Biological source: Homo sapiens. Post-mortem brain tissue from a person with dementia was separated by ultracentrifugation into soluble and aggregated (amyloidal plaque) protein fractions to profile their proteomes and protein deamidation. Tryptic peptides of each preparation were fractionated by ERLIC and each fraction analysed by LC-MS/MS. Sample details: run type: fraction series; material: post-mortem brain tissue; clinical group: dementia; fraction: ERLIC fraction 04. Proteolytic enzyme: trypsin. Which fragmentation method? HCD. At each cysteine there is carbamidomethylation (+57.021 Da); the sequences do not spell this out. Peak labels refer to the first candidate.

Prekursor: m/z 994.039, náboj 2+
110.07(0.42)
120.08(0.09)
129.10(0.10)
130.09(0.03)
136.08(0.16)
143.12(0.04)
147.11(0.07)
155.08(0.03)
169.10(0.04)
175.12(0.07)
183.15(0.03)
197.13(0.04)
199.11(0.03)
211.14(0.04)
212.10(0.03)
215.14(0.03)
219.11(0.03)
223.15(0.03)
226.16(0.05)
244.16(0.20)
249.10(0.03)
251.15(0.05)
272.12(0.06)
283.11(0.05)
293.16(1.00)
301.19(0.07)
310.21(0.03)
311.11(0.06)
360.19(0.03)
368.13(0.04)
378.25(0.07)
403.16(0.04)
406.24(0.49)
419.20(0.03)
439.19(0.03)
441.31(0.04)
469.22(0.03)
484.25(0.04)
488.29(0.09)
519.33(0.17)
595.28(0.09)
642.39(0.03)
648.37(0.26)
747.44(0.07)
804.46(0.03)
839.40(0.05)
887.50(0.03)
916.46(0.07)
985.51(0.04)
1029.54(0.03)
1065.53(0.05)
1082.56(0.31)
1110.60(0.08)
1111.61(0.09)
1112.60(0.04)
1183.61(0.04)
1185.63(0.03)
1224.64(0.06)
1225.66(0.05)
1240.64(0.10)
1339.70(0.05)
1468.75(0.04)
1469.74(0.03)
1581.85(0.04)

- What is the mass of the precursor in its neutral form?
  Result 1986.063 Da; calc: (m/z − 1.00728) × 2.

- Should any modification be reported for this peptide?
  Yes, it has acetylation on the N-terminus.

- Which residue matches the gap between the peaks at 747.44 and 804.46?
  A gap of 57.02 fits glycine (G), residue mass 57.02.

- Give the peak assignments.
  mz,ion
147.11,y1 +K
244.16,y2 +P
488.29,y4 +PF
985.51,y9
1082.56,y10 +P
1183.61,y11 +T
1240.64,y12 +G
1339.70,y13 +V
1468.75,y14 +E
1581.85,y15 +I
293.16,b2 +(+42.01)-LH
406.24,b3 +I
519.33,b4 +I
648.37,b5 +E
747.44,b6 +V
804.46,b7 +G
129.10,y1-H2O
130.09,y1-NH3
226.16,y2-H2O
484.25,y9-H2O^2
1065.53,y10-NH3
887.50,b8-H2O
378.25,a3
199.11,int TP
223.15,int HI-CO
251.15,int HI
595.28,int PPTGNQ
110.07,imm(H)
120.08,imm(F)

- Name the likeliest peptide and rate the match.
  - (+42.01)-LHIIEVGTPPTGNQPFPK (prob. 99%)

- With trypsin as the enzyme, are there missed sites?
  Count: 0.